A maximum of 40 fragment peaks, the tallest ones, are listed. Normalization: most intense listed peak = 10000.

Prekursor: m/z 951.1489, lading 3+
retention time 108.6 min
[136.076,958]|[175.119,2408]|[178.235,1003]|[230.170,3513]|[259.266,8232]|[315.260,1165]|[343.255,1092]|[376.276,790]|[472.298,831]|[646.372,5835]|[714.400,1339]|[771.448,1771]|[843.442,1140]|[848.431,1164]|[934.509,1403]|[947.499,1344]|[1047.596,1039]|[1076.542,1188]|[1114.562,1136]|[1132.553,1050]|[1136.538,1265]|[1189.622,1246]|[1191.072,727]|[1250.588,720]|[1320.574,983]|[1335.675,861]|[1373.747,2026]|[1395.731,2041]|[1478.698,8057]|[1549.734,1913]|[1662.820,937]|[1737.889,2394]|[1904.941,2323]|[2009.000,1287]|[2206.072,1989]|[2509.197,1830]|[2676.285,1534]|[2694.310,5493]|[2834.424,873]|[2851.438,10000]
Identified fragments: y1 at 175.119 | y6 at 646.372 | y8 at 848.431 | y9 at 947.499 | y10 at 1076.542 | y11 at 1189.622 | y13 at 1373.747 | y19 at 2009.000 | y23 at 2509.197 | b1 at 343.255 | b2 at 472.298 | b4 at 714.400 | b5 at 843.442 | b8 at 1136.538 | b9 at 1250.588 | b11 at 1478.698 | b12 at 1549.734 | b13 at 1662.820 | b15 at 1904.941 | b18 at 2206.072 | a1 at 315.260 | p at 2851.438 | whole tag at 230.170
Leading candidate: [TMT6plex]-IENQEGVDNIDAILEVSDGLMVAR and a sodium ion in place of a proton (+21.982 Da), position not fixed by the fragments
Est. probability: 0.90
Source protein: Pyruvate kinase (pyk, P80885) | Species: Bacillus subtilis

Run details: Source organism: Bacillus subtilis PY79. Experimental condition: strain: PY79; material: mature spores; extract: high pH reversed-phase peptide fraction; fraction: 2. The sample was digested using trypsin. Run on Orbitrap Fusion.